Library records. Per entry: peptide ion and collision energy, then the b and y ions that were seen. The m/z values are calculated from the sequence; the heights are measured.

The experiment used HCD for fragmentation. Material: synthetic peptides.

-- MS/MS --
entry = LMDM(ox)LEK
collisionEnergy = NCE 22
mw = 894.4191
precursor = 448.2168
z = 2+
782.342 / 583 y6
749.321 / 27 b6
651.302 / 1000 y5
620.278 / 13 b5
536.275 / 40 y4
507.194 / 21 b4
391.675 / 50 y6^2
389.239 / 19 y3
360.159 / 18 b3
326.155 / 7 y5^2
276.155 / 29 y2
245.132 / 177 b2
147.113 / 59 y1

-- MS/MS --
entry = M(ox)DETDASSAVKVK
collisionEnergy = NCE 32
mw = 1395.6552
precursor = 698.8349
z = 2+
1249.627 / 160 y12
1134.600 / 316 y11
1023.394 / 53 b10
1005.557 / 1000 y10
904.510 / 721 y9
789.483 / 625 y8
718.446 / 574 y7
679.224 / 52 b6
631.414 / 252 y6
625.317 / 60 y12^2
608.187 / 168 b5
567.804 / 110 y11^2
544.382 / 138 y5
493.160 / 153 b4
473.345 / 161 y4
392.112 / 579 b3
374.276 / 486 y3
263.070 / 978 b2
246.181 / 355 y2
147.113 / 312 y1

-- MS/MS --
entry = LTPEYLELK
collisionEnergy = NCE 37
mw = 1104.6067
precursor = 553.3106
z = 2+
992.530 / 20 y8
891.482 / 567 y7
846.424 / 3 b7
794.429 / 610 y6
717.382 / 100 b6
665.387 / 792 y5
604.298 / 206 b5
502.324 / 357 y4
496.769 / 14 y8^2
446.245 / 1000 y7^2
441.234 / 11 b4
389.239 / 362 y3
312.192 / 5 b3
260.197 / 968 y2
215.139 / 661 b2
147.113 / 513 y1

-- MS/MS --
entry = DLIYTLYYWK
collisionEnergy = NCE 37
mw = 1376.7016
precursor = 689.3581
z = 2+
1149.598 / 47 y8
1036.514 / 206 y7
873.451 / 213 y6
772.403 / 137 y5
659.319 / 270 y4
496.255 / 447 y3
342.202 / 171 b3
333.192 / 593 y2
229.118 / 1000 b2
147.113 / 171 y1

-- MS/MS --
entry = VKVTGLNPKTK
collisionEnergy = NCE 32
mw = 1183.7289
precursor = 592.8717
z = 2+
1085.668 / 32 y10
1038.631 / 24 b10
957.573 / 1000 y9
937.583 / 25 b9
858.504 / 789 y8
757.457 / 272 y7
712.435 / 65 b7
700.435 / 52 y6
598.392 / 33 b6
587.351 / 73 y5
543.338 / 302 y10^2
479.290 / 37 y9^2
473.308 / 273 y4
429.756 / 29 y8^2
428.287 / 42 b4
327.239 / 230 b3
248.160 / 112 y2
228.171 / 406 b2
147.113 / 54 y1

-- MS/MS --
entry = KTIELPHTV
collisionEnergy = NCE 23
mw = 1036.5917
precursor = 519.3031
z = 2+
909.504 / 821 y8
819.472 / 384 b7
808.456 / 419 y7
695.372 / 208 y6
682.413 / 81 b6
585.361 / 313 b5
566.330 / 191 y5
472.277 / 116 b4
460.764 / 1000 b8^2
455.256 / 49 y8^2
453.246 / 559 y4
410.240 / 550 b7^2
404.732 / 12 y7^2
356.193 / 76 y3
343.234 / 84 b3
230.150 / 149 b2
219.134 / 359 y2
118.086 / 9 y1
110.071 / 25 imm H

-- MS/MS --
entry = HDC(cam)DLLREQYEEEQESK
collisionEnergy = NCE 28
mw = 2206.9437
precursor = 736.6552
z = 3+
1330.584 / 14 b10
1167.521 / 36 b9
1041.437 / 129 y8
1039.463 / 18 b8
1035.950 / 1000 y16^2
1031.426 / 149 b16^2
987.910 / 534 b15^2
978.436 / 788 y15^2
923.389 / 357 b14^2
898.421 / 115 y14^2
878.374 / 80 y7
859.360 / 385 b13^2
840.907 / 394 y13^2
794.838 / 309 b12^2
784.365 / 70 y12^2
754.319 / 74 b6
749.331 / 93 y6
730.317 / 290 b11^2
727.823 / 105 y11^2
665.796 / 122 b10^2
641.235 / 78 b5
620.289 / 100 y5
584.264 / 183 b9^2
528.151 / 252 b4
521.222 / 11 y8^2
520.235 / 68 b8^2
491.246 / 139 y4
455.714 / 75 b7^2
413.124 / 32 b3
363.187 / 114 y3
253.093 / 662 b2
234.145 / 755 y2
147.113 / 174 y1

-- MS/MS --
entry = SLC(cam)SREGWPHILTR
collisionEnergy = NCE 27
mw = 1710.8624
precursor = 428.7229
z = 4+
976.431 / 5 b8
756.380 / 7 y12^2
736.446 / 34 y6
676.365 / 13 y11^2
662.317 / 5 b11^2
639.394 / 60 y5
554.799 / 8 y9^2
542.284 / 140 y13^3
504.589 / 1000 y12^3
502.335 / 142 y4
490.277 / 18 y8^2
461.767 / 4 y7^2
451.246 / 96 y11^3
422.235 / 10 y10^3
404.186 / 5 b10^3
389.251 / 91 y3
368.727 / 129 y6^2
320.200 / 24 y5^2
276.167 / 10 y2
201.123 / 73 b2
175.119 / 31 y1

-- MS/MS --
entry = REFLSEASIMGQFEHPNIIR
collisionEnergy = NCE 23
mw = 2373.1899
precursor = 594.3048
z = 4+
1033.531 / 119 b9
1025.553 / 11 y8
920.447 / 178 b8
871.438 / 14 y15^2
833.415 / 125 b7
806.917 / 87 y14^2
771.398 / 264 y13^2
762.378 / 186 b6
749.442 / 33 y6
748.864 / 12 b13^2
727.882 / 197 y12^2
671.340 / 1000 y11^2
633.336 / 53 b5
612.383 / 68 y5
605.820 / 818 y10^2
577.309 / 41 y9^2
546.303 / 79 b4
517.269 / 31 b9^2
513.280 / 42 y8^2
485.591 / 50 y12^3
460.727 / 115 b8^2
447.896 / 63 y11^3
433.219 / 13 b3
417.211 / 68 b7^2
381.693 / 16 b6^2
175.119 / 31 y1

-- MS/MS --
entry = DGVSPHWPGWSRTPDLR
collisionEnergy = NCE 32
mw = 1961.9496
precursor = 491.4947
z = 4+
846.424 / 10 y14^2
802.908 / 46 y13^2
754.381 / 117 y12^2
685.852 / 395 y11^2
616.648 / 10 y16^3
601.330 / 13 y5
597.641 / 10 y15^3
592.812 / 677 y10^2
564.618 / 74 y14^3
544.286 / 66 y9^2
535.608 / 128 y13^3
515.775 / 42 y8^2
503.257 / 296 y12^3
500.283 / 38 y4
422.735 / 21 y7^2
395.544 / 21 y10^3
359.156 / 12 b4
344.186 / 8 y8^3
288.203 / 1000 y2
272.124 / 39 b3
175.119 / 91 y1
173.056 / 85 b2

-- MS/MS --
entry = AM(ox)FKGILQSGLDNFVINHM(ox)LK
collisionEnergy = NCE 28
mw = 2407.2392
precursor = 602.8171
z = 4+
905.491 / 72 b8
870.487 / 124 y7
816.414 / 235 y14^2
777.433 / 248 b7
771.418 / 440 y6
752.385 / 1000 y13^2
730.729 / 180 y19^3
708.869 / 525 y12^2
680.358 / 169 y11^2
664.349 / 542 b6
658.334 / 166 y5
623.816 / 260 y10^2
566.303 / 150 y9^2
544.291 / 65 y4
501.926 / 50 y13^3
496.765 / 58 b9^2
453.249 / 119 b8^2
435.747 / 49 y7^2
407.232 / 74 y3
389.220 / 82 b7^2
332.678 / 35 b6^2
219.080 / 107 b2
147.113 / 118 y1

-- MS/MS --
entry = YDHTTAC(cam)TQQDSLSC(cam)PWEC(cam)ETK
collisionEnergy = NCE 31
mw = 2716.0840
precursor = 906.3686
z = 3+
1511.614 / 61 y12
1408.543 / 56 b12
1396.587 / 61 y11
1321.511 / 60 b11
1309.555 / 113 y10
1206.484 / 73 b10
1196.471 / 491 y9
1109.439 / 290 y8
1078.426 / 183 b9
949.408 / 1000 y7
852.356 / 233 y6
849.320 / 166 b7
689.289 / 185 b6
666.276 / 261 y5
661.259 / 60 b11^2
618.252 / 79 b5
539.717 / 65 b9^2
537.234 / 471 y4
517.204 / 65 b4
475.208 / 242 y7^2
377.203 / 58 y3
248.160 / 135 y2
147.113 / 154 y1